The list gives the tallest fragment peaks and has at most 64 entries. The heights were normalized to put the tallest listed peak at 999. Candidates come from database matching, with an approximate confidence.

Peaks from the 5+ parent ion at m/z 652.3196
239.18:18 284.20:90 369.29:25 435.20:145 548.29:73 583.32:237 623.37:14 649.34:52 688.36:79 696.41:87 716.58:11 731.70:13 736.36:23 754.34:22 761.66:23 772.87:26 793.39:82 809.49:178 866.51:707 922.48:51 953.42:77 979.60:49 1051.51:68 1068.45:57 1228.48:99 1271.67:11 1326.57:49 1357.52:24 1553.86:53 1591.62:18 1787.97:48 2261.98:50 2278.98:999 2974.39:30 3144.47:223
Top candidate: LGLIPLRTDPGRFVMPHEC[Carbamidomethyl]DC[Carbamidomethyl]GSTLGC[Carbamidomethyl]AK (highly likely, 90%)
Modifications: carbamidomethylation on C19, carbamidomethylation on C21 and carbamidomethylation on C27
Calculated monoisotopic mass: 3256.5614 Da
Precursor mass error: +0.1 ppm
Explained intensity: 63%
Bond coverage: 13 of 28
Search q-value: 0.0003
Source protein: DNA-directed RNA polymerase subunit Rpo3 (rpoD, A0A060HFP5)
Protein's organism: Nitrososphaera viennensis
Order not shown by the fragments: G2-L3, I4-D9, P10-M15, P16-H17, G26-K29
Fragment assignments: 435.20 (y4), 548.29 (y5), 649.34 (y6), 736.36 (y7), 793.39 (y8), 953.42 (y9), 1068.45 (y10), 1228.48 (y11), 1357.52 (y12), 1591.62 (y14), 2278.98 (y20), 2974.39 (y26), 3144.47 (y28), 284.20 (b3), 979.60 (b9), 2261.98 (y20-17), 583.32 (int PLRTD), 688.36 (int PGRFVM)

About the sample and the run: The sample material stems from Nitrososphaera viennensis EN76. Sample details: strain: EN76; material: cells; treatment: copper limitation (TETA chelator); time: 13 days; extract: TRIzol protein extract. Peptides were generated by digestion with trypsin. The peptides were measured on Q Exactive Plus. The peak lists were processed by MaxQuant, which moves fragments of known charge to their 1+ m/z.